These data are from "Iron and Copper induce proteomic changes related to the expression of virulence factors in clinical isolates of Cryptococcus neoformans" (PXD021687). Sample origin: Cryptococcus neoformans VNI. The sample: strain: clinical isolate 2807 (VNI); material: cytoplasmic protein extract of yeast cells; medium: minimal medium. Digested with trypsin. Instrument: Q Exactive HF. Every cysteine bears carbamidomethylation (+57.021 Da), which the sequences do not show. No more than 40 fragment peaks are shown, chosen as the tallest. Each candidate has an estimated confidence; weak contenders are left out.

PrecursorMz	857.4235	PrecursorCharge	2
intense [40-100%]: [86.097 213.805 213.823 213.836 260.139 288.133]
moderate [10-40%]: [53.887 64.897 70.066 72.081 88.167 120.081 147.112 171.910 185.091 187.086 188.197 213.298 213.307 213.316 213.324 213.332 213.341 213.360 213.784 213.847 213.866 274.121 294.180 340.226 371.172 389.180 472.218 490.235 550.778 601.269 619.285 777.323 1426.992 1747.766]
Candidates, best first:
- TWTTFIDDTPELFK: highly likely
PTMs: none | Theoretical neutral mass: 1712.8298 Da | Mass error: +1.6 ppm | Share of listed intensity explained: 37% | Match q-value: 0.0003 | From protein: Pyruvate carboxylase (CNAG_05907, J9VP17) | Residues: 493-506 | Stretches of unproven order: T1-W2, T4-L12
Annotated peaks:
b2	288.13
immonium L/I	86.10
a2	260.14
y1	147.11
immonium P	70.07
b3	389.18
y2	294.18
b4-H2O	472.22
immonium F	120.08
b5-H2O	619.29
b3-H2O	371.17